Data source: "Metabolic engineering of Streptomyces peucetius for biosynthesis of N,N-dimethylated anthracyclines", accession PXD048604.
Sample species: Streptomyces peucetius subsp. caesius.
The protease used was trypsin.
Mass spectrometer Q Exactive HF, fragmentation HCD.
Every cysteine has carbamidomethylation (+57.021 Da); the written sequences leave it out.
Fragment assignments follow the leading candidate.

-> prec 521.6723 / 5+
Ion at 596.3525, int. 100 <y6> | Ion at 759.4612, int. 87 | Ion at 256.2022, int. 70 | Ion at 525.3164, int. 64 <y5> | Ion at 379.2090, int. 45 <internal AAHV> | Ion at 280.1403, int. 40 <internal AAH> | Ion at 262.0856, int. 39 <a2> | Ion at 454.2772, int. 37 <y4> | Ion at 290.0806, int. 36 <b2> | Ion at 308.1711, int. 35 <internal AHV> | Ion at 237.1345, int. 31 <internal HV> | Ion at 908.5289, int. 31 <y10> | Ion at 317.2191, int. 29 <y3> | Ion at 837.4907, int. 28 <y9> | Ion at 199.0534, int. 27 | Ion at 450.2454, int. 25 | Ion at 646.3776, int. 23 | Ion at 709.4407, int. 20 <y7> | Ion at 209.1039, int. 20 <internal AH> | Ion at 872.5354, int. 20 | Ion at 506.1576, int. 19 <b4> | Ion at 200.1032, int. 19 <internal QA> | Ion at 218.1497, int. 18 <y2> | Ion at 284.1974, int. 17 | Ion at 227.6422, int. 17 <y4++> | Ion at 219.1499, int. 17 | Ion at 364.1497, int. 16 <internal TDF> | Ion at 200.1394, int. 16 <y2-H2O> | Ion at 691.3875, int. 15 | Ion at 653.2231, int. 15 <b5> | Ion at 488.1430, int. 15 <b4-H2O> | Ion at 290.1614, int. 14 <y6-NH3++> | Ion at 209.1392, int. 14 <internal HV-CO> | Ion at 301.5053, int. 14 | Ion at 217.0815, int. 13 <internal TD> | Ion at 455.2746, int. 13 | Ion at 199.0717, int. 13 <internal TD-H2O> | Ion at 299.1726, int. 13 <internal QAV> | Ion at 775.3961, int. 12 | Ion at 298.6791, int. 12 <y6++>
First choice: CETDFVAKGDKFQAVAGALAAHVAK (90%)
Modified residues: only the fixed ones; Chemical formula: C115H182N32O35S; Calculated monoisotopic mass: 2603.3166 Da; Intensity explained: 69%; Neutral mass: 2603.325 Da